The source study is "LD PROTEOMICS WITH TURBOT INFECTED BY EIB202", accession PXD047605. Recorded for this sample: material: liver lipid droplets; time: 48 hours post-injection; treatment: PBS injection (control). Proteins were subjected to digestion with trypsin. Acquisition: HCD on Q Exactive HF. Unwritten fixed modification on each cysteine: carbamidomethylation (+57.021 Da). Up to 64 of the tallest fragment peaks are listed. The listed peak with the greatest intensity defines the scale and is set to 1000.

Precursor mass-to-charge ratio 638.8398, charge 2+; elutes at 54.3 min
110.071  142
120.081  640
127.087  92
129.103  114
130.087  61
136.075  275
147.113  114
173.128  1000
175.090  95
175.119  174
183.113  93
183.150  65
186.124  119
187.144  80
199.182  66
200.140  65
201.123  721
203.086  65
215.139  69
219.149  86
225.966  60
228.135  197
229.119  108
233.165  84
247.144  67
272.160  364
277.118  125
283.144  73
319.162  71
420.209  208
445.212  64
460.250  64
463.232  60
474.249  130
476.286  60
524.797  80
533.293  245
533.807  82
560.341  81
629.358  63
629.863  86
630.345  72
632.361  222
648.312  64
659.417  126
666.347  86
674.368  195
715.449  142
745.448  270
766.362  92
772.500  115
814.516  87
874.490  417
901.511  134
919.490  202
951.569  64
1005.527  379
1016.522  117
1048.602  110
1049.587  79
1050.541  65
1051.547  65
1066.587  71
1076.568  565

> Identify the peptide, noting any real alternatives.
SLAMELVLTGDK
Posterior probability: 90%
Next best: -

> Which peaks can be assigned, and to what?
147.113 y1, 319.162 y3, 420.209 y4, 533.293 y5, 632.361 y6, 745.448 y7, 874.490 y8, 1005.527 y9, 1076.568 y10, 201.123 b2, 272.160 b3, 129.103 y1-H2O, 130.087 y1-NH3, 183.113 b2-H2O, 173.128 a2, 175.090 internal AM-CO, 187.144 internal LT-CO, 203.086 internal AM, 215.139 internal LT, 445.212 internal LAME